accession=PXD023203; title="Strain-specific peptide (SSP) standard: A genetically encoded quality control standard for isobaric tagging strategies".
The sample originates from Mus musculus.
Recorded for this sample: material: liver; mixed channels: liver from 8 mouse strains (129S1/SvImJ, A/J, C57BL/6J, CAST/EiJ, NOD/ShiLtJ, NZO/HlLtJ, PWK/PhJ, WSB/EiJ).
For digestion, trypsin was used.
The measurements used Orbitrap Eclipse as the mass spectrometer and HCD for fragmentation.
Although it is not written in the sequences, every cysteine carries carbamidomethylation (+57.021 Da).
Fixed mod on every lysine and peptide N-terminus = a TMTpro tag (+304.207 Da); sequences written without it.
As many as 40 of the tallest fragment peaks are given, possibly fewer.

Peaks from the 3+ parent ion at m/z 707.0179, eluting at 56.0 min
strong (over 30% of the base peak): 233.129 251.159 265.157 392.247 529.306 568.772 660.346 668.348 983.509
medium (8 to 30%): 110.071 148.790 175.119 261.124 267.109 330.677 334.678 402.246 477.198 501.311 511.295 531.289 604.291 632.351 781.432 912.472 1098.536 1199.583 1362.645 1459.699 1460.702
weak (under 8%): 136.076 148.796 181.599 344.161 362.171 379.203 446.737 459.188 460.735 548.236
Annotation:
y1 +R 175.119
y3 +VQ 402.246
y4 +E 531.289
y5 +H 668.348
y5(2+) 334.678
y6 +I 781.432
y7 +M 912.472
y8 +A 983.509
y9 +D 1098.536
y10 +T 1199.583
y11 +Y 1362.645
y12 +P 1459.699
b1 +S 392.247
b2 +H 529.306
b2(2+) 265.157
b3 +M 660.346
b3(2+) 330.677
b4(2+) +P 379.203
b5(2+) +Y 460.735
b7(2+) +TD 568.772
b8(2+) +A 604.291
b2-H2O 511.295
a2 501.311
a3 632.351
internal PY-CO 233.129
internal PY 261.124
internal HE 267.109
internal PYT-H2O 344.161
internal PYT 362.171
internal PYTD 477.198
internal PYTDA 548.236
Imm-H 110.071
Imm-Y 136.076
y12 13C 1460.702
Possible peptides:
- SHMPYTDAMIHEVQR (confidence 0.99)
Mass error: +0.4 ppm
Matched intensity: 92%
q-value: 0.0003
Precursor neutral mass: 2118.032 Da
Residues whose order the peaks leave open: V13-Q14